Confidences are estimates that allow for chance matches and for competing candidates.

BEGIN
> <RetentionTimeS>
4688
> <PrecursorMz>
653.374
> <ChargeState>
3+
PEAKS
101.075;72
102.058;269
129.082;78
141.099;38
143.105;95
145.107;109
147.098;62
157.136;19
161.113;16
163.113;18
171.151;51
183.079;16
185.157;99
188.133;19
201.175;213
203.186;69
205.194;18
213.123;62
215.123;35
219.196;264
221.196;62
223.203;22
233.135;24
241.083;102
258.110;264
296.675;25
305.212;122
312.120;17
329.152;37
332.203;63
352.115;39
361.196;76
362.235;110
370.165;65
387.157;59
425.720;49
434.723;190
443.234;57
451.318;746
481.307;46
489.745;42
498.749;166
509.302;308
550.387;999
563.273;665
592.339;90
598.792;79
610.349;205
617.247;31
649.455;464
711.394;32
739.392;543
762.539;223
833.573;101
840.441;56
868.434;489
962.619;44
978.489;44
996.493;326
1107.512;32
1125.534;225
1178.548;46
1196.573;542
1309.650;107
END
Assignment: (itraq8)-GFTEEQEALVVK(itraq8) (confident, 99%)
Formula: C74[13C]14H144N20[15N]2O27 | Monoisotopic mass: 1957.0982 Da | Intensity explained: 63% | From protein: Globin domain-containing protein (LLUT_LOCUS30272, A0AAV1Y5E2) | Measured neutral mass: 1957.100 Da
Fragment matches:
550.387	y2
451.318	y1
739.392	b4
1196.573	b8
868.434	b5
649.455	y3
996.493	b6
509.302	b2
258.110	EQ internal
1125.534	b7
762.539	y4
610.349	b3
305.212	intact tag
362.235	b1
1309.650	b9
833.573	y5
592.339	b3-H2O
840.441	a5
481.307	a2
978.489	b6-H2O
962.619	y6
711.394	a4

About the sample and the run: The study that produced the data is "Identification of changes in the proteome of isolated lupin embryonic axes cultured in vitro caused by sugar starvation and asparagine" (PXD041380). Species listed for the study: Lupinus albus and Lupinus mutabilis. The study asks how sugar starvation and asparagine feeding change the proteome of lupin embryonic axes, with a focus on lipid breakdown, peroxisomes and autophagy. Embryonic axes of white lupin and Andean lupin were isolated from imbibed seeds and cultured for 96 h in the dark on Heller medium with or without 60 mM sucrose, each with or without 35 mM asparagine. Proteins were compared by multiplexed iTRAQ labelling in three independent experiments. Sample details: material: embryonic axes; time: 96 h in vitro culture; medium: Heller medium. Digestion: trypsin. Acquisition was done on Q Exactive.